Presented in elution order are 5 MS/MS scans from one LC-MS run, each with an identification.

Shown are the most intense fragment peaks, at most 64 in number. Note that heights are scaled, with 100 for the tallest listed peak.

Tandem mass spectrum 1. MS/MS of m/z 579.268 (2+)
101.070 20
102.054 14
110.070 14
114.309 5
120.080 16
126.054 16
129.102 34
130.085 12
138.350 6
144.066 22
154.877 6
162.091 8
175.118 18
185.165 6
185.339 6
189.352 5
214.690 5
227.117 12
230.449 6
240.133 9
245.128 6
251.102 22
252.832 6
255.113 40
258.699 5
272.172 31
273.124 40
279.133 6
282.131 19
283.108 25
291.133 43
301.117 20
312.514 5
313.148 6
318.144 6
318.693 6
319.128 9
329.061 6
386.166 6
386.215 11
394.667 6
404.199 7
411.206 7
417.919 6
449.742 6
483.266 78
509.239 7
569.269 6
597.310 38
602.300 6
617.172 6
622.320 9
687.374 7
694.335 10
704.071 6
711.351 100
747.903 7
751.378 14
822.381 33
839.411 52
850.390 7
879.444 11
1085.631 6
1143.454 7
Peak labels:
y1 +R	175.118
y2 +P	272.172
y3 +N	386.215
y4 +P	483.266
y5 +N	597.310
y6 +N	711.351
y7 +Q	839.411
b2 +[Acetyl]-EF	319.128
y7-NH3	822.381
b2-H2O	301.117
a1	144.066
a2	291.133
imm Q	101.070
imm E	102.054
imm F	120.080
Suggested sequence: [Acetyl]-EFQNNPNPR
ID confidence: 99%
Other contenders: nothing close
Intensity explained: 51%; Bond coverage: 7 of 8

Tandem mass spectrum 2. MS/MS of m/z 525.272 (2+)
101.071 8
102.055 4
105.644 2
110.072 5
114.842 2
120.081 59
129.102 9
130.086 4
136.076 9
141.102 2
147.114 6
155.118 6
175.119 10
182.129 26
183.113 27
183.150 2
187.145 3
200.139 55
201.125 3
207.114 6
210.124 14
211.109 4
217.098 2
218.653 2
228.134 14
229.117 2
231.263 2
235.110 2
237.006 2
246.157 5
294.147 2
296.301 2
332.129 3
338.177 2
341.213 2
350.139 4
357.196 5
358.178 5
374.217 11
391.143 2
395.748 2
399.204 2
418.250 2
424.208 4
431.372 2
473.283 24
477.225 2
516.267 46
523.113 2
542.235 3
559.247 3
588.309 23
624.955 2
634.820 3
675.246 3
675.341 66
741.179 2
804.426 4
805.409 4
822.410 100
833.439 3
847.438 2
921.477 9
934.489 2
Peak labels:
y1 +R	175.119
y2 +A	246.157
y3 +Q	374.217
y4 +V	473.283
y5 +D	588.309
y6 +S	675.341
y6++	338.177
y7 +F	822.410
y8 +V	921.477
b2 +QV	228.134
b2-H2O	210.124
b2-NH3	211.109
b3-H2O	357.196
b3-NH3	358.178
b5-H2O	559.247
a1	101.071
a2	200.139
p-H2O++	516.267
int FS-CO	207.114
int FS-H2O	217.098
int FS	235.110
imm F	120.081
Suggested sequence: QVFSDVQAR
ID confidence: 99%
Other contenders: nothing close
Intensity explained: 73%; Bond coverage: 8 of 8

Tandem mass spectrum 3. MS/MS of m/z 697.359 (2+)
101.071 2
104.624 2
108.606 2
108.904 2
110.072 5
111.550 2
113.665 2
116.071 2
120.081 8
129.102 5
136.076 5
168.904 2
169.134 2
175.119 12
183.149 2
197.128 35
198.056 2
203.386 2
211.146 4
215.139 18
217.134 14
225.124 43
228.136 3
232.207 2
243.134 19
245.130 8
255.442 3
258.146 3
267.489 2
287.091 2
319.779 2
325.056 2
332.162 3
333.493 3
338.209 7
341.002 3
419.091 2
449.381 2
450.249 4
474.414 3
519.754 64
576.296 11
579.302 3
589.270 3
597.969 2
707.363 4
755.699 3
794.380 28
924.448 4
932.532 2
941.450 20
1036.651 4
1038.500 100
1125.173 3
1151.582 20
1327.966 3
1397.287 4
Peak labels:
y1 +R	175.119
y3 +FQ	450.249
y6 +SQE	794.380
y7 +F	941.450
y8 +P	1038.500
y8++	519.754
y9 +L	1151.582
y9++	576.296
b2 +[Acetyl]-TV	243.134
b2-H2O	225.124
b3-H2O	338.209
a1	116.071
a2	215.139
int LP-CO	183.149
int LP	211.146
int PF-CO	217.134
int PF	245.130
int PFS	332.162
imm Q	101.071
imm F	120.081
Suggested sequence: [Acetyl]-TVLPFSQEFQR
ID confidence: 99%
Other contenders: nothing close
Intensity explained: 74%; Bond coverage: 6 of 10

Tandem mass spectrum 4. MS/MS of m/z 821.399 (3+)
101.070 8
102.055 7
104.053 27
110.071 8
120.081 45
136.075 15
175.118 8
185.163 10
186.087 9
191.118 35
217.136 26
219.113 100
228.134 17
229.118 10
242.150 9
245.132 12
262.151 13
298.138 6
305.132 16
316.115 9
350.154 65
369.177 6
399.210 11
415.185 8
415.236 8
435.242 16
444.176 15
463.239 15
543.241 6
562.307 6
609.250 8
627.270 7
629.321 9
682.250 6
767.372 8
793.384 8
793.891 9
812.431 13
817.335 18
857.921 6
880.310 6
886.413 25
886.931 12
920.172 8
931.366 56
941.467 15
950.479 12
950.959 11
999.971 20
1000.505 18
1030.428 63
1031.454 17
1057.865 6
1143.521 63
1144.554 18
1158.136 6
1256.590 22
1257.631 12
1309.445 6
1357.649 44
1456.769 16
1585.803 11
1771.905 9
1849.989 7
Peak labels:
y1 +R	175.118
y2 +S	262.151
y3 +H	399.210
y6 +C[Carbamidomethyl]EE	817.335
y7 +N	931.366
y8 +V	1030.428
y9 +L	1143.521
y10 +L	1256.590
y11 +T	1357.649
y13++ +EV	793.384
y14++ +E	857.921
y15++ +G	886.413
y17++ +VQ	999.971
b2 +FA	219.113
b3 +M	350.154
b4 +I	463.239
b5 +V	562.307
a2	191.118
a4	435.242
int QG	186.087
int MI-CO	217.136
int VQ	228.134
int EV	229.118
int MI	245.132
int GEE	316.115
int GEEV	415.185
int AMIV	415.236
int QGEE	444.176
imm Q	101.070
imm E	102.055
imm M	104.053
imm H	110.071
imm F	120.081
y13++ isotope	793.891
Suggested sequence: FAMIVQGEEVTLLVNC[Carbamidomethyl]EEHSR isolated at M+1
ID confidence: 90%
Other contenders: nothing close
Intensity explained: 72%; Bond coverage: 16 of 20

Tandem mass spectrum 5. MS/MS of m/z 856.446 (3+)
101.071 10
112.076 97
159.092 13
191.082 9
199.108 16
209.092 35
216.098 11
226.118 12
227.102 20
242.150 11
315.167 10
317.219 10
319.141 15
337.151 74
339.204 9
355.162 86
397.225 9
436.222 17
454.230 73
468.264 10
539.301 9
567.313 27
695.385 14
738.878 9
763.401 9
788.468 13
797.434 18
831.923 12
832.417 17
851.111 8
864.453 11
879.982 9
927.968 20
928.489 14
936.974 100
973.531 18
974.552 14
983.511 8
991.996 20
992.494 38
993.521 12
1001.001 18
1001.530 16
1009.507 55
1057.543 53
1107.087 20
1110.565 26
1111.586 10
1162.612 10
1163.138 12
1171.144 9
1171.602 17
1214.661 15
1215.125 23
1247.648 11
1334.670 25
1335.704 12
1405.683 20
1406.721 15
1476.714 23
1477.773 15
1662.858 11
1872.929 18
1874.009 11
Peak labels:
y7	797.434
y9 +PD	1009.507
y10 +T	1110.565
y12 +SH	1334.670
y13 +A	1405.683
y14 +A	1476.714
y14++	738.878
y17 +PLW	1872.929
y17++	936.974
y18++ +Q	1001.001
y19++ +L	1057.543
y20++ +V	1107.087
b2 +[Acetyl]-PS	227.102
b3 +Q	355.162
b4 +V	454.230
b5 +L	567.313
b6 +Q	695.385
b10	1162.612
y9-NH3	992.494
y17-H2O++	927.968
y18-H2O++	991.996
b2-H2O	209.092
b3-H2O	337.151
b4-H2O	436.222
a1	112.076
a2	199.108
int SQ	216.098
int QP	226.118
int LQ	242.150
int SQV	315.167
int LQP	339.204
int PLW	397.225
int PLWAA	539.301
imm Q	101.071
imm W	159.092
Suggested sequence: [Acetyl]-PSQVLQPLWAASHTPDFFGSALR
ID confidence: 90%
Other contenders: nothing close
Intensity explained: 74%; Bond coverage: 11 of 22

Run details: The sample was sourced from Homo sapiens. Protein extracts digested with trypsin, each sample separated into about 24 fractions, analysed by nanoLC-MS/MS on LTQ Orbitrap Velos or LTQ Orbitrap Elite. The peptides come from proteins digested with trypsin. How were the ions fragmented? By HCD.